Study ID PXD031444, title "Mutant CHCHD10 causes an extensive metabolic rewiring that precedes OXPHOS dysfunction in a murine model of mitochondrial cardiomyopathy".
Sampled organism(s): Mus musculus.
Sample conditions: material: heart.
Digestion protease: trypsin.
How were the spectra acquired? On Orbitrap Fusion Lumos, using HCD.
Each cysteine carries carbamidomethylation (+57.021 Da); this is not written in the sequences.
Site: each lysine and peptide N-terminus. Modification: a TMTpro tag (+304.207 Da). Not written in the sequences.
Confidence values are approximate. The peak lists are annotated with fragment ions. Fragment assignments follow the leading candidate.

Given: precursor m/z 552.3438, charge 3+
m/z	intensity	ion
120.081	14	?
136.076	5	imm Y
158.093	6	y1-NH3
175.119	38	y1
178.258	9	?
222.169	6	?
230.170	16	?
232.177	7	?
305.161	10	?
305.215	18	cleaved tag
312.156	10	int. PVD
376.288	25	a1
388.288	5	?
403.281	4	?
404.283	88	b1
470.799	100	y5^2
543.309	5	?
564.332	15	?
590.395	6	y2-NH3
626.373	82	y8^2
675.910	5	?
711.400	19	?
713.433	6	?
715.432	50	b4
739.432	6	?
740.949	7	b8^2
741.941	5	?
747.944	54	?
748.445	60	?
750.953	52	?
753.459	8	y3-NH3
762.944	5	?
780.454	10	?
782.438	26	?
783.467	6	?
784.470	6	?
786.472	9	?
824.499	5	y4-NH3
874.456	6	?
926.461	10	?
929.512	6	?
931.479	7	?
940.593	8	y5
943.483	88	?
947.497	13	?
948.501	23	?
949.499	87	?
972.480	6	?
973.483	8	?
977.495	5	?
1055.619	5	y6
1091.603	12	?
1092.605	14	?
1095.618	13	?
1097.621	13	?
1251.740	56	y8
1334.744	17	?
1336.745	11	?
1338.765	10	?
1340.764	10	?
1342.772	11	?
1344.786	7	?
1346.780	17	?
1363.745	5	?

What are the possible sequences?
VPVDVAYKR (confidence 0.99)
Probably co-isolated: STAFAFR/2 at m/z 552.31, with b3 (564.33), b4 (711.40), b5 (782.44), b6 (929.51)